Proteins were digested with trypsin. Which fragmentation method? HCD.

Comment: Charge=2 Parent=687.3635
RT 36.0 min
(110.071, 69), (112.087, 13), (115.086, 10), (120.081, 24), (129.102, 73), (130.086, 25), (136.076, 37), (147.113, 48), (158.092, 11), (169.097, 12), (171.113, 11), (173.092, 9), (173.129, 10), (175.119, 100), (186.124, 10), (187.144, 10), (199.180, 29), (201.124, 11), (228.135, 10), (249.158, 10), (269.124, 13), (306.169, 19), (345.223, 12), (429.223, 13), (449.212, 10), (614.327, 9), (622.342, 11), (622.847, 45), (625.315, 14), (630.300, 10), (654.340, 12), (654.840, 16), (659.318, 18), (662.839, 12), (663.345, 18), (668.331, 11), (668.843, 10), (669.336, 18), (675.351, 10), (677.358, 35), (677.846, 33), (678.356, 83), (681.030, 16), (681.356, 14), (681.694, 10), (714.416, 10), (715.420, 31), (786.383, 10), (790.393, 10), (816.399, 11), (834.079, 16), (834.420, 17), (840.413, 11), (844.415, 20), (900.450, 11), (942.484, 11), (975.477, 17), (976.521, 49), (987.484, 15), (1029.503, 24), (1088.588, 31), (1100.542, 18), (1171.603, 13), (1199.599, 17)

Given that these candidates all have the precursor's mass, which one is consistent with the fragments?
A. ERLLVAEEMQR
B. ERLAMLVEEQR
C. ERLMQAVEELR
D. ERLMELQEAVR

D, that is, ERLMELQEAVR. Matching the b and y ions to the spectrum gives 5 for A, 5 for B, 5 for C and 11 for D.

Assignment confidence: 99%
Assignments: 175.119 y1, 345.223 y3, 715.420 y6, 975.477 y8, 1088.588 y9, 622.847 y10^2+, 659.318 b5, 900.450 b7, 1029.503 b8, 1100.542 b9, 1199.599 b10, 158.092 y1-NH3, 614.327 y10-NH3^2+, 269.124 b2-NH3, 678.356 prec-H2O^2+, 112.087 immonium R-NH3